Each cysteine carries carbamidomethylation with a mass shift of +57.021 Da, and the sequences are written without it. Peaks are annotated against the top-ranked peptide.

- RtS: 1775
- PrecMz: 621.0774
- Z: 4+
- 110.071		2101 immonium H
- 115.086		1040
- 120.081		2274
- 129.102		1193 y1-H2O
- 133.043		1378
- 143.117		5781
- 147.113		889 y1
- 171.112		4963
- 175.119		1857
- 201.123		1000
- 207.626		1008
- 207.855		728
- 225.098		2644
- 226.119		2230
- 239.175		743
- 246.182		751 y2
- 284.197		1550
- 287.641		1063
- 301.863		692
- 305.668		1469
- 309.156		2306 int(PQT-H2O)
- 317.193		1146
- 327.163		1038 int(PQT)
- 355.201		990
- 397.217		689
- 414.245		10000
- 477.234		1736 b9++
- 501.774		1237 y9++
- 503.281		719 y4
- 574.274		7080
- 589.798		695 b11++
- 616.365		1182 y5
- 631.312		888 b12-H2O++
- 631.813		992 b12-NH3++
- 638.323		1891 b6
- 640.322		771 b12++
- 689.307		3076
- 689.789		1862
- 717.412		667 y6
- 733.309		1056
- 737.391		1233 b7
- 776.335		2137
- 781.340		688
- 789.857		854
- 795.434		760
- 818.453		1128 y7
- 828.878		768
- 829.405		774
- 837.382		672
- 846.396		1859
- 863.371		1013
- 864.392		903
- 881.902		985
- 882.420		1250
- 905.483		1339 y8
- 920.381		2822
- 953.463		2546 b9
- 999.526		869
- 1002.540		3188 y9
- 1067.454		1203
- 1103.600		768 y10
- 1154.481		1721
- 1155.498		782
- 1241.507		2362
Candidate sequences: {"KHESGVVTDPQTVTPSTTLQEVK": "very high, 99%"}
Molecular formula: C106H177N29O39 | Precursor error: +1.9 ppm | Precursor neutral mass: 2480.280 Da | Order not shown by the fragments: K1-V6, T8-D9, P10-Q11, Q20-E21

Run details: Digestion: trypsin. The mass spectrometer used was Q Exactive, with HCD as the fragmentation method.